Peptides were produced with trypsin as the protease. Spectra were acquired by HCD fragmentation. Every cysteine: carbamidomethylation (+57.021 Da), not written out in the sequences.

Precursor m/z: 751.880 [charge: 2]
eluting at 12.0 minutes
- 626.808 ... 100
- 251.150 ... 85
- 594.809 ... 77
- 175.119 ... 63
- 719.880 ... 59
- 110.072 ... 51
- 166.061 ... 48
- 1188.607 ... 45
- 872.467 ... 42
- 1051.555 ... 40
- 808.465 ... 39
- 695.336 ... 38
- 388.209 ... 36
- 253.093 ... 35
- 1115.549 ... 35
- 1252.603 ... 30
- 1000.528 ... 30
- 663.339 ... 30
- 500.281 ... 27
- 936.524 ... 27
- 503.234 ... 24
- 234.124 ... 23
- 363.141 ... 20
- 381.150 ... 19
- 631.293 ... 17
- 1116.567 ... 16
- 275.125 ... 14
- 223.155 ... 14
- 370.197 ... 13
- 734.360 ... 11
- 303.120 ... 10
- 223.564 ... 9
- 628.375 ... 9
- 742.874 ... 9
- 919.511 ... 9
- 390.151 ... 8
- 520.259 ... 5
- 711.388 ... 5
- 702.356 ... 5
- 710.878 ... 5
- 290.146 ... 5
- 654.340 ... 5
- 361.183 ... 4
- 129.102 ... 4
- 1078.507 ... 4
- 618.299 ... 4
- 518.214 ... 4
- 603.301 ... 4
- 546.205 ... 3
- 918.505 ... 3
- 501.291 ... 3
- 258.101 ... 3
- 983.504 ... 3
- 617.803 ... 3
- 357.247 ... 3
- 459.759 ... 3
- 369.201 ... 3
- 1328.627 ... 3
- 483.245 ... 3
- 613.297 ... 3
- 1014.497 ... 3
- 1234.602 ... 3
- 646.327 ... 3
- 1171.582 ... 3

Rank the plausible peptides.
IHHDQPM(ox)KPLDR
Match confidence: 0.99
Runners-up: none

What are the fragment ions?
175.119  y1
290.146  y2
500.281  y4
628.375  y5
872.467  y7
1000.528  y8
1115.549  y9
1252.603  y10
626.808  y10^2+
695.336  y11^2+
251.150  b2
388.209  b3
503.234  b4
631.293  b5
1328.627  b11
808.465  y7-CH4SO
936.524  y8-CH4SO
983.504  y8-NH3
1051.555  y9-CH4SO
1188.607  y10-CH4SO
1234.602  y10-H2O
594.809  y10-CH4SO^2+
617.803  y10-H2O^2+
618.299  y10-NH3^2+
663.339  y11-CH4SO^2+
370.197  b3-H2O
223.155  a2
603.301  a5
719.880  parent-CH4SO^2+
742.874  parent-H2O^2+
253.093  internal HD
275.125  internal HH
381.150  internal HDQ
390.151  internal HHD
110.072  imm. H

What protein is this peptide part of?
UDP-glucuronosyltransferase 2B15 (UGT2B15, P54855), residues 449 to 460.

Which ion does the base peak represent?
Assignment for m/z 626.808: y10^2+, i.e. the last 10 residues (HDQPMKPLDR), charge 2+.

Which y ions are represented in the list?
y1, y2, y4, y5, y7, y8, y9, y10 and y11.

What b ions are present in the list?
b2, b3, b4, b5 and b11.